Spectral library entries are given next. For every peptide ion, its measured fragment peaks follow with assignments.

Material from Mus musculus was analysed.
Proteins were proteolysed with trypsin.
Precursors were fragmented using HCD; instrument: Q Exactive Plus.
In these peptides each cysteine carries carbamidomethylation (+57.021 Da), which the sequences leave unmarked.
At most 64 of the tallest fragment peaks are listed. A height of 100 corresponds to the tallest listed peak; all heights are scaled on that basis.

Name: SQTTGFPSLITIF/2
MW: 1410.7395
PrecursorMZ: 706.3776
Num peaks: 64
97.7299 10
101.0711 9 Imm-Q
105.0660 39
110.0713 6
120.0807 56 Imm-F
159.0914 7
166.0858 30 y1
167.0803 11
181.0602 18
185.0916 23
187.1436 100
197.1278 29
199.0709 17 b2-NH3
215.1386 54
216.0973 97 b2
242.1134 8
279.1695 38 y2
280.1650 37 internal PSL-H2O
298.1755 44 internal PSL
299.1346 14 b3-H2O
310.2118 28
317.1439 18 b3
379.1943 8
381.2117 13
383.2644 28
397.2426 7
400.1809 16 b4-H2O
411.2595 38 internal PSLI
439.1909 12
451.2219 10
457.2013 11 b5-H2O
458.1978 7
475.2151 8 b5
476.2849 28
490.2274 7
494.2962 72
502.2737 8
512.3069 28 internal PSLIT
569.2322 8
577.2572 8
585.3024 11
586.2577 17
587.2504 17
594.2845 8 a6
603.3118 9
604.2699 45 b6-H2O
605.2643 20
607.3788 17
622.2800 32 b6
625.3879 8 internal PSLITI
686.3506 9
698.3840 10
716.3977 10
770.3438 12
788.3553 27 b8-H2O
790.4702 8 y7
799.4384 9
806.3659 12 b8
883.4319 13
900.4849 11
901.4395 35 b9-H2O
919.4481 20 b9
942.4482 9
944.5298 7
ID confidence: 99%